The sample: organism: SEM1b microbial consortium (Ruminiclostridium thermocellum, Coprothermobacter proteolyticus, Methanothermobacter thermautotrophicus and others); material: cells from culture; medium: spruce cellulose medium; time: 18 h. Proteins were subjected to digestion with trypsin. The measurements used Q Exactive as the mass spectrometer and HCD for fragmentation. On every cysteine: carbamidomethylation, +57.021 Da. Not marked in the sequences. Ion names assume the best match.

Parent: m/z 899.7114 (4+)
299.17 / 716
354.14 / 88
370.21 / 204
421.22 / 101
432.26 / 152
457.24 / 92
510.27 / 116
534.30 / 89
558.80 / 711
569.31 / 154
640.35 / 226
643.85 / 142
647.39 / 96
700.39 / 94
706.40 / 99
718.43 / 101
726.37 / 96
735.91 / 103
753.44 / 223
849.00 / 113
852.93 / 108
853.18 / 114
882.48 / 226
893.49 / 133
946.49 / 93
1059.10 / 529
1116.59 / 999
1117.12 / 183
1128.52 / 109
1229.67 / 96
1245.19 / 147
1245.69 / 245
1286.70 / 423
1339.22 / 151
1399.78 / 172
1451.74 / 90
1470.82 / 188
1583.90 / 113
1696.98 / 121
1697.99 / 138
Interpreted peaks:
ion	m/z
y4	432.26
y5 +H	569.31
y6 +A	640.35
y7 +I	753.44
y8 +E	882.48
y9++ +H	510.27
y10 +P	1116.59
y10++	558.80
y11 +L	1229.67
y12 +G	1286.70
y12++	643.85
y13 +I	1399.78
y13++	700.39
y14 +A	1470.82
y14++	735.91
y15 +L	1583.90
y16 +L	1696.98
y16++	849.00
y20++	1059.10
y20+++	706.40
y24++	1245.19
y26++ +TS	1339.22
y27+++ +C	946.49
b3 +GIQ	299.17
b4 +A	370.21
b5 +S	457.24
int. PSHV	421.22
int. PSHVL	534.30
int. PSHVLL	647.39
y24++ isotope	1245.69
y16 isotope	1697.99
Call: GIQASSGSACTSGSLDPSHVLLAIGLPHEIAHGSLR (0.99)
Elemental formula: C153H251N47O51S; Explained intensity: 87%; Bonds covered: 20 of 35; Neutral mass: 3594.816 Da; Order taken from the database: G1-Q3, S6-A9, T11-S12, G13-D16, P17-V20, G33-R36